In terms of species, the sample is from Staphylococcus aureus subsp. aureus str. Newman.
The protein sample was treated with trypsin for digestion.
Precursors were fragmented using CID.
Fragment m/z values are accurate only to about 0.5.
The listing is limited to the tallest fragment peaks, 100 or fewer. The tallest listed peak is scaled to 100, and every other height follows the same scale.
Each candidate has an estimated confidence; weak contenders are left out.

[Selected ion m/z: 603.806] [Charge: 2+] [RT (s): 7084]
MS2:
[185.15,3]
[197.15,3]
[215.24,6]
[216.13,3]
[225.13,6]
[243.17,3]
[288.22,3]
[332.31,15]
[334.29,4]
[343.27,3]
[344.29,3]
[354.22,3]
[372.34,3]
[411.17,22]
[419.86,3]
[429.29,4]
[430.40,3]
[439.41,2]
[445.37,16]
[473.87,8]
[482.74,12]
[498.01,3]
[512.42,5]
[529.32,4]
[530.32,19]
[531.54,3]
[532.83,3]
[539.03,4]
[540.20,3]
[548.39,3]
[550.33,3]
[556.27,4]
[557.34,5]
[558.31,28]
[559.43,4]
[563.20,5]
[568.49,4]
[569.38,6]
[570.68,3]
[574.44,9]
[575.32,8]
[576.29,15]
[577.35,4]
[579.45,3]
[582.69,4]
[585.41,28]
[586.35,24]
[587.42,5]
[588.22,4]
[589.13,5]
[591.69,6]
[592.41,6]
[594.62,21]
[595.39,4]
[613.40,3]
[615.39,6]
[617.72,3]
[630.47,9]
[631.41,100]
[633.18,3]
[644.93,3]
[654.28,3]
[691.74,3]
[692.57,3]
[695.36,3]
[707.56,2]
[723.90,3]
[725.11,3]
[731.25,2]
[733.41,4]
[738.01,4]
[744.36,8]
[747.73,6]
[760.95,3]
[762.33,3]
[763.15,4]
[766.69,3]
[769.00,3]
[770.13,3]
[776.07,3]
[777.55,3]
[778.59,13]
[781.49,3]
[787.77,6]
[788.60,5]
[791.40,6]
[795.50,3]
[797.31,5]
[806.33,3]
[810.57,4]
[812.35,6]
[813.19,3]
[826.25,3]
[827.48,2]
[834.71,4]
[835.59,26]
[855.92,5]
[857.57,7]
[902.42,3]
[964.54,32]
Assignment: EIEGFGELFR(+10.01)
P(correct): 0.50
Close rivals: ELEGFGELFR(+10.01), 0.50
Observed mass: 1205.597 Da
Fragment matches for the leading candidate: 185.15 y1 +R(+10.01), 332.31 y2 +F, 445.37 y3 +L, 574.44 y4 +E, 631.41 y5 +G, 778.59 y6 +F, 835.59 y7 +G, 964.54 y8 +E, 482.74 y8++, 243.17 b2 +EI, 372.34 b3 +E, 429.29 b4 +G, 576.29 b5 +F, 762.33 b7 +GE, 557.34 y4-NH3, 613.40 y5-H2O, 473.87 y8-H2O++, 530.32 y9-H2O++, 354.22 b3-H2O, 411.17 b4-H2O, 558.31 b5-H2O, 615.39 b6-H2O, 857.57 b8-H2O, 215.24 a2, 559.43 b5-H2O iso1, 577.35 b5 iso1